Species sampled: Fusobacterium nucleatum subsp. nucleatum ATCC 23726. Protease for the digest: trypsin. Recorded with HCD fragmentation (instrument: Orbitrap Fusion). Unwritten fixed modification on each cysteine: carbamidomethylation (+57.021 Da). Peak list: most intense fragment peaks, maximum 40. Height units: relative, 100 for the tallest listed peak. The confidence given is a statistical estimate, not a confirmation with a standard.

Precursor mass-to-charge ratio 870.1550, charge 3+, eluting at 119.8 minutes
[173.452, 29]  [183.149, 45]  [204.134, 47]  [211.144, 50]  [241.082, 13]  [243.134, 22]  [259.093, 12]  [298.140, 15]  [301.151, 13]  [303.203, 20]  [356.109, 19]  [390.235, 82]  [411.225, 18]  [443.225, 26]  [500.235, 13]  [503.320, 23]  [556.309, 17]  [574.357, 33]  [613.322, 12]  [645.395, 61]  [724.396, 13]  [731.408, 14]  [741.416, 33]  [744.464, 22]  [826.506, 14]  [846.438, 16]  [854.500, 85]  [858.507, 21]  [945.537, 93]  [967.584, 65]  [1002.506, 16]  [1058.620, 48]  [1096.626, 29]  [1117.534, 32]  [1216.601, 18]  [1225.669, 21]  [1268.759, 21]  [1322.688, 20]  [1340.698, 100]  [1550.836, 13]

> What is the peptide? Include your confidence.
KLLQEEILEEDPLISNVAAISVGK (99%)

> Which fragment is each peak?
183.149: internal PL-28
204.134: y2
211.144: internal PL
241.082: internal EE-18
243.134: internal EI
259.093: internal EE
301.151: internal SNV
303.203: y3
390.235: y4
500.235: internal LQEE
503.320: y5
574.357: y6
645.395: y7
724.396: b6-17
741.416: b6
744.464: y8
826.506: a7
854.500: b7
858.507: y9
945.537: y10
967.584: b8
1058.620: y11
1096.626: b9
1225.669: b10
1268.759: y13
1322.688: b11-18
1340.698: b11
1550.836: b13

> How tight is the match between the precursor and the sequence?
The calculated m/z is 870.1530, so the error is +2.3 ppm.